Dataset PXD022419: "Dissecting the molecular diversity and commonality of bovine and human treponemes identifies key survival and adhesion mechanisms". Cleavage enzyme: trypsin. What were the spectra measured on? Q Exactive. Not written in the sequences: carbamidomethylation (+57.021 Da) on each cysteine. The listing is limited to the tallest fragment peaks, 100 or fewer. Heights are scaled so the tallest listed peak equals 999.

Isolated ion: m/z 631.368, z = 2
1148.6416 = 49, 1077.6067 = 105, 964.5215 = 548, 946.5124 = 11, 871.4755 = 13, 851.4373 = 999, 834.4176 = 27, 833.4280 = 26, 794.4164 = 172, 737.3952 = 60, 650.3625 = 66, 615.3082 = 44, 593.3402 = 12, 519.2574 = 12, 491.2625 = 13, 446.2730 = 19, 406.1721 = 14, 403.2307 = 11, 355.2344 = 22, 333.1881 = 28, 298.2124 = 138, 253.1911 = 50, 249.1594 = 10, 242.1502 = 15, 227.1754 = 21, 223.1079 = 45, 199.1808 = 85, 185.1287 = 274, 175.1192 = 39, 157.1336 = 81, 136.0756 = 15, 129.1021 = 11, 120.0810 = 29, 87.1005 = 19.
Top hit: IAIIGGSGFIGTR (0.99)
Elemental formula: C57H96N16O16
Protein match: NAD-dependent epimerase/dehydratase family protein (gne, A0A0B7GSC4)
Position in protein: 3-15
Neutral mass: 1260.721 Da
Order not shown by the fragments: G11-T12
Explained peaks:
y1+ 175.1192
y3+ 333.1881
y4+ 446.2730
y5+ 593.3402
y6+ 650.3625
y7+ 737.3952
y8+ 794.4164
y9+ 851.4373
y10+ 964.5215
y11+ 1077.6067
y12+ 1148.6416
b2+ 185.1287
b3+ 298.2124
y9-H2O+ 833.4280
y9-NH3+ 834.4176
y10-H2O+ 946.5124
a2+ 157.1336
int(II-CO) 199.1808
int(II) 227.1754
int(AIIG) 355.2344
immonium F 120.0810